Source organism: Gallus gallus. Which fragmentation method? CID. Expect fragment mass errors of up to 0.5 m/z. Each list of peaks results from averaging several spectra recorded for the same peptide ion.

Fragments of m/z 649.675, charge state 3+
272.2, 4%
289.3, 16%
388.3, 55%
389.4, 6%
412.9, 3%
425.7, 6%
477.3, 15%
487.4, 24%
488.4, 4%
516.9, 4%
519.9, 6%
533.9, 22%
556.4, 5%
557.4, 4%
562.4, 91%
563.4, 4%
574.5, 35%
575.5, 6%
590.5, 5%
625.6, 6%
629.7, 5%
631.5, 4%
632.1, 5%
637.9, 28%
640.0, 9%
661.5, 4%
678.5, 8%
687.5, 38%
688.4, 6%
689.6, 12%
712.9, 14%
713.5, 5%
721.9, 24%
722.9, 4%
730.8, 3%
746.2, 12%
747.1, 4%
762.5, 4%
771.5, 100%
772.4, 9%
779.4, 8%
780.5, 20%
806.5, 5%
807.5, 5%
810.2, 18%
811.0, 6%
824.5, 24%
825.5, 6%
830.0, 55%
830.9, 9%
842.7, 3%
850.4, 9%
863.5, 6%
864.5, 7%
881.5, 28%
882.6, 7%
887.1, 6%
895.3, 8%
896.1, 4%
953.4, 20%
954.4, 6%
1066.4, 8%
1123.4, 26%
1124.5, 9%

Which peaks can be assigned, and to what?
m/z 289.3: y2
m/z 388.3: y3
m/z 487.4: y4
m/z 574.5: y5
m/z 661.5: y6
m/z 824.5: y7
m/z 412.9: y7++
m/z 881.5: y8
m/z 779.4: b7
m/z 850.4: b8
m/z 953.4: b9
m/z 477.3: b9++
m/z 1066.4: b10
m/z 533.9: b10++
m/z 562.4: b11++
m/z 687.5: b13++
m/z 780.5: b15++
m/z 830.0: b16++
m/z 887.1: b17++
m/z 272.2: y2-NH3
m/z 556.4: y5-H2O
m/z 806.5: y7-H2O
m/z 807.5: y7-NH3
m/z 863.5: y8-H2O
m/z 864.5: y8-NH3
m/z 689.6: y13-H2O++
m/z 810.2: y15-H2O++
m/z 721.9: b14-H2O++
m/z 771.5: b15-H2O++
m/z 389.4: y3 isotope
m/z 488.4: y4 isotope
m/z 575.5: y5 isotope
m/z 825.5: y7 isotope
m/z 882.6: y8 isotope
m/z 954.4: b9 isotope

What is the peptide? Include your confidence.
NPVLQQVACLGYSSVVNR
Est. probability: 99%
Other candidates: none

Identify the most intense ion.
Ion b15-H2O++ is the peak at m/z 771.5: the first 15 residues (NPVLQQVACLGYSSV), charge 2+ after loss of water.